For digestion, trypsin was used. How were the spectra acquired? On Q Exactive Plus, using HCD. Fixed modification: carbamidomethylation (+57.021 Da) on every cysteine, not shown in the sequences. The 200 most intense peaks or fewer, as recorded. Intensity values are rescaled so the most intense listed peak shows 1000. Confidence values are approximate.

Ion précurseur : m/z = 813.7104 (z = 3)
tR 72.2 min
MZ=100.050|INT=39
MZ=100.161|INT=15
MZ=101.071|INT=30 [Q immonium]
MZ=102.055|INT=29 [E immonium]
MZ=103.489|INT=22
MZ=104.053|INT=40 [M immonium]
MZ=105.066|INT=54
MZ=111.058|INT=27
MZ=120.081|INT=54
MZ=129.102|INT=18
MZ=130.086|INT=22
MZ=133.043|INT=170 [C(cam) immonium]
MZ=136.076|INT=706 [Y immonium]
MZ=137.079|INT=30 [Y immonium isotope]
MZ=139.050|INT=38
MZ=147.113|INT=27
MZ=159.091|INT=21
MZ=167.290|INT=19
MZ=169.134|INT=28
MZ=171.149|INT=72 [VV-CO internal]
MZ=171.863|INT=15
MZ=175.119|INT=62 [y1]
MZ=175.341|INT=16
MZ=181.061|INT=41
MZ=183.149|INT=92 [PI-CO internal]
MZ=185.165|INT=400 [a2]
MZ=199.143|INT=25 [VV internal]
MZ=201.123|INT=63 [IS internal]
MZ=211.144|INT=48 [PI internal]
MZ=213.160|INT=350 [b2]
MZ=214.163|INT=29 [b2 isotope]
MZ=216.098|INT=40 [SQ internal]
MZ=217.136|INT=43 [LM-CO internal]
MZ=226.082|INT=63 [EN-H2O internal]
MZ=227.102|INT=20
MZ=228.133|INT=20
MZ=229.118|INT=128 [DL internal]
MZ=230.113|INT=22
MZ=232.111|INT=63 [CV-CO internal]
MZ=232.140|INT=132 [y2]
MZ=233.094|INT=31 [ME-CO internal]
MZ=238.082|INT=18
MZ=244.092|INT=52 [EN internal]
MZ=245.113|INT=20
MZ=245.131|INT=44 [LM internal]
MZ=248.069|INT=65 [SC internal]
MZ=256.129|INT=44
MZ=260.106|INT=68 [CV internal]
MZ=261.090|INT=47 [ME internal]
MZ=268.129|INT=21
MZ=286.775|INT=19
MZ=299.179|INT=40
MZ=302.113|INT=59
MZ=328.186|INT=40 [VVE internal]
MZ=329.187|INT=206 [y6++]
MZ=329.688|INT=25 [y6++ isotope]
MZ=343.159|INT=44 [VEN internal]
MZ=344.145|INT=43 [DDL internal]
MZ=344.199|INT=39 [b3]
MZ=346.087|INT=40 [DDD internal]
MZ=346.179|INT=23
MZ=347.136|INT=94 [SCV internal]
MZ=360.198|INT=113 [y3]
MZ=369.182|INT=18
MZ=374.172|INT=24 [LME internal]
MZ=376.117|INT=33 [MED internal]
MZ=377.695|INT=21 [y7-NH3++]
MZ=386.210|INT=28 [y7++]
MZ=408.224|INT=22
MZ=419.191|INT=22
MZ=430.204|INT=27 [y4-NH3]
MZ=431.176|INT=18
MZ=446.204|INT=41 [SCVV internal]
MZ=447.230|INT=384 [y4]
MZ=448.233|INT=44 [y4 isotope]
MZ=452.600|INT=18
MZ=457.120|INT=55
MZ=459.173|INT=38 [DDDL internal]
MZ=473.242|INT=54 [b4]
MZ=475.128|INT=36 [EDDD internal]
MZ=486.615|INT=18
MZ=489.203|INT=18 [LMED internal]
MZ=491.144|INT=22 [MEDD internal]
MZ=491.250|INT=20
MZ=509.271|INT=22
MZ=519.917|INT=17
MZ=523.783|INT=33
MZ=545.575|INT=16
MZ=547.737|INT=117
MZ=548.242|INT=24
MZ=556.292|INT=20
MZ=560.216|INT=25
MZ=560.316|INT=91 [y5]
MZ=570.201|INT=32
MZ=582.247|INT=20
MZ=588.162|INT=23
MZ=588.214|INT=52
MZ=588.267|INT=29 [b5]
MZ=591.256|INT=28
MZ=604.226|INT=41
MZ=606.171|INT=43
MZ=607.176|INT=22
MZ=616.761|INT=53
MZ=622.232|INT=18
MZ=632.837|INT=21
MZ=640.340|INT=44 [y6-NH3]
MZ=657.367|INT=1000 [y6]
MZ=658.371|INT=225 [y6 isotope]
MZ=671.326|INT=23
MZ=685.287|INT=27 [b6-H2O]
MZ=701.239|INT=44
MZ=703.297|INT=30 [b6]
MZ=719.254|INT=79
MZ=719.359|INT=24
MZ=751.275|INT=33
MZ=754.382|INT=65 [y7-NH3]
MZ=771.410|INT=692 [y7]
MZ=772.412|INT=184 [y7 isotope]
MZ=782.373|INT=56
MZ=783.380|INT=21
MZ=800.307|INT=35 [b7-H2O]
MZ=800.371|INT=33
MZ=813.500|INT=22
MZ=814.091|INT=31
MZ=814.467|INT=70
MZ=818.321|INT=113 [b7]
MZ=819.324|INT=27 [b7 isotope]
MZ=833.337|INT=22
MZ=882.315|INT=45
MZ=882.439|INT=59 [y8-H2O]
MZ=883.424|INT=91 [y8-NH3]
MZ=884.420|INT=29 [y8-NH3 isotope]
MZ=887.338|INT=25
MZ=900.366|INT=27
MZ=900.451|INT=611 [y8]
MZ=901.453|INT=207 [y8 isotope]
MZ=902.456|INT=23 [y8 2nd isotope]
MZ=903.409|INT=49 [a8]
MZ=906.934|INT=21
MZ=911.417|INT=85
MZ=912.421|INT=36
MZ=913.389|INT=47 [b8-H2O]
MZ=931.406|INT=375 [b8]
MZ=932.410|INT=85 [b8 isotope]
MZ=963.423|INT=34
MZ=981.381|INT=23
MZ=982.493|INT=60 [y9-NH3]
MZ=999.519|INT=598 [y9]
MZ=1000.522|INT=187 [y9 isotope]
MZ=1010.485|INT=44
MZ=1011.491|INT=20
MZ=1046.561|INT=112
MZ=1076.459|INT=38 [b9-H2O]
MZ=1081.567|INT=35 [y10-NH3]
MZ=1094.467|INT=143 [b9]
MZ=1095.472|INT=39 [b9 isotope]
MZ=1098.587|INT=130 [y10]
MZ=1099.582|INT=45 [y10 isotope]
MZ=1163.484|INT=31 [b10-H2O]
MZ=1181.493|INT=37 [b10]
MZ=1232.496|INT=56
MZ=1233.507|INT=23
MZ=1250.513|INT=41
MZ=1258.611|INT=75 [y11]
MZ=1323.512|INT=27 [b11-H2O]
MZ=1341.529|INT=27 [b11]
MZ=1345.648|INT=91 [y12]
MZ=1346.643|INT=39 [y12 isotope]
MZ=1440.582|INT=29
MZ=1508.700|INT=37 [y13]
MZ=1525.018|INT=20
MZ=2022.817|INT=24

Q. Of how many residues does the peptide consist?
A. 21 amino acid residues.

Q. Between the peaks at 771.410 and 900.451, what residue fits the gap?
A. Gap 129.041: glutamate (E), residue mass 129.043.

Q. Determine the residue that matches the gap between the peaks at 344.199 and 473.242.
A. Between the peaks lies a gap of 129.043, matching glutamate (E), for which the residue mass is 129.043.

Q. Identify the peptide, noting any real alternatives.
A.
- VLMEDDDLYSCVVENPISQGR (secure, 99%)

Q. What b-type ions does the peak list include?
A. b2, b3, b4, b5, b6, b7, b8, b9, b10 and b11.

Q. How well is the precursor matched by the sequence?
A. Theoretical m/z = 813.7104, thus error = 0.0 ppm.

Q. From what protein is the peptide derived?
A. Hepatic and glial cell adhesion molecule (HEPACAM, A0A8D1H1L9), residues 207 to 227 (not unique: other genes encoding it, 3).

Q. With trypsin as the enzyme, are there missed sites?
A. None were missed.